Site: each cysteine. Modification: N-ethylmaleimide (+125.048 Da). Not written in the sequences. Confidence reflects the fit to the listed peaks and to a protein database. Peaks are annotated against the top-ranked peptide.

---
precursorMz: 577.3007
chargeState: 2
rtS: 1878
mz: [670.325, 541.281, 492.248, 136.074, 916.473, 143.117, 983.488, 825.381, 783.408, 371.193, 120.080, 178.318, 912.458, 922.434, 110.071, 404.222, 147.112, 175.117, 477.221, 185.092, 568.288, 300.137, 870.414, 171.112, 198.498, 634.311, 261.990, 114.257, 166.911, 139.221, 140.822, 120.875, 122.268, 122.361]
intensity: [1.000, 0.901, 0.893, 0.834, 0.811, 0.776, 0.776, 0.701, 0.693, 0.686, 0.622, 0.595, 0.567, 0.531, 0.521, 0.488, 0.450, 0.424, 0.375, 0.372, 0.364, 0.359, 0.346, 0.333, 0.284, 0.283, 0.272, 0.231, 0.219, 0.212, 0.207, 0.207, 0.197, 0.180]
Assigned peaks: 175.12 y1 +R, 404.22 y4 +ASA, 541.28 y5 +H, 670.33 y6 +E, 783.41 y7 +I, 912.46 y8 +E, 983.49 y9 +A, 492.25 y9++, 171.11 b2 +GL, 371.19 b4 +AE, 143.12 a2, 568.29 p-H2O++, 110.07 imm. H
Peptide candidates:
#1 GLAEIEHASAR (high, 99%)
Molecular formula: C48H80N16O17 | Calculated monoisotopic mass: 1152.5887 Da | Precursor error: -1.6 ppm | Intensity explained: 50% | Cleavages seen: 7 of 10 | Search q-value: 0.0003 | Observed mass: 1152.587 Da | Order taken from the database: G1-L2, A8-A10

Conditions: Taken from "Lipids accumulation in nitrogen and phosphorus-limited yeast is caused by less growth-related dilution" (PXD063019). Organisms in this study: Yarrowia lipolytica and Rhodotorula toruloides. The digest was prepared with trypsin. Spectra were acquired by HCD fragmentation.